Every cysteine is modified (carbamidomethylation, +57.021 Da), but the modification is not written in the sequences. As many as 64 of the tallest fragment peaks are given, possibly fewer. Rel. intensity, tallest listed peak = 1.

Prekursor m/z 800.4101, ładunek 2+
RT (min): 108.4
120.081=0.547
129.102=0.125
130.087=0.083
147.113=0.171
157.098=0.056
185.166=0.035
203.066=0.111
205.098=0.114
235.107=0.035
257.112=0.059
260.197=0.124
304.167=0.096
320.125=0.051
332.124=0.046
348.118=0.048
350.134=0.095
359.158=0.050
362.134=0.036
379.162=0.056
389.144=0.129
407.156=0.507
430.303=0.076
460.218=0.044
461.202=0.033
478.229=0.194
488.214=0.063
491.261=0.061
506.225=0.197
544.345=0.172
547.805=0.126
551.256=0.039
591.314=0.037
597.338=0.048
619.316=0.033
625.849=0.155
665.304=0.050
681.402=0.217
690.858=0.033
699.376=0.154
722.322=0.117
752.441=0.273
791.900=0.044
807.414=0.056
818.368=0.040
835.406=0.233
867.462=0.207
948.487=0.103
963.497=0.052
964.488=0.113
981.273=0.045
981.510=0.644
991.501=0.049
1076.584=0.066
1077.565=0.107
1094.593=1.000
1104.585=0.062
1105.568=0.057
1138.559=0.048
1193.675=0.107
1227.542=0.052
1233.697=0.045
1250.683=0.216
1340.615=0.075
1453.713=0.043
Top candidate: SDFGVLNDAHNGLLK
Confidence: secure
Modified residues: none; Calculated mass: 1598.8053 Da; Matched intensity: 84%; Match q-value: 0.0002; Protein match: ATP synthase subunit 5, mitochondrial (ATP5, P09457); Taxon: Saccharomyces cerevisiae; Precursor neutral mass: 1598.806 Da
Peak labels: {"120.081": "Imm-F", "129.102": "y1-H2O+", "130.087": "y1-NH3+", "147.113": "y1+", "157.098": "int. GV", "203.066": "b2+", "205.098": "int. FG", "260.197": "y2+", "304.167": "int. FGV", "320.125": "int. DFG", "332.124": "b3-H2O+", "350.134": "b3+", "379.162": "a4+", "389.144": "b4-H2O+", "407.156": "b4+", "430.303": "y4+", "478.229": "a5+", "488.214": "b5-H2O+", "491.261": "y9++", "506.225": "b5+", "544.345": "y5+", "547.805": "y10++", "591.314": "a6+", "597.338": "y11++", "619.316": "b6+", "625.849": "y12++", "681.402": "y6+", "690.858": "y13-NH3++", "699.376": "y13++", "752.441": "y7+", "791.900": "precursor-NH3++", "867.462": "y8+", "963.497": "y9-H2O+", "964.488": "y9-NH3+", "981.510": "y9+", "1076.584": "y10-H2O+", "1077.565": "y10-NH3+", "1094.593": "y10+", "1193.675": "y11+", "1227.542": "b12+", "1250.683": "y12+", "1340.615": "b13+", "1453.713": "b14+"}

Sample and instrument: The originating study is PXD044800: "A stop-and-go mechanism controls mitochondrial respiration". The sample is from Saccharomyces cerevisiae. The study asks how assembly of respiratory complex IV and ATP synthase (complex V) is coordinated in yeast mitochondria, identifying the protein Mra1 as a brake on complex IV assembly. Mitochondria from wild-type and knockout yeast were analysed by complexome profiling (blue-native gel slices) and by differential label-free proteomics of triplicate mitochondrial preparations. Experimental condition: material: mitochondria. Enzyme used for proteolysis: trypsin. Instrument: Orbitrap Exploris 480.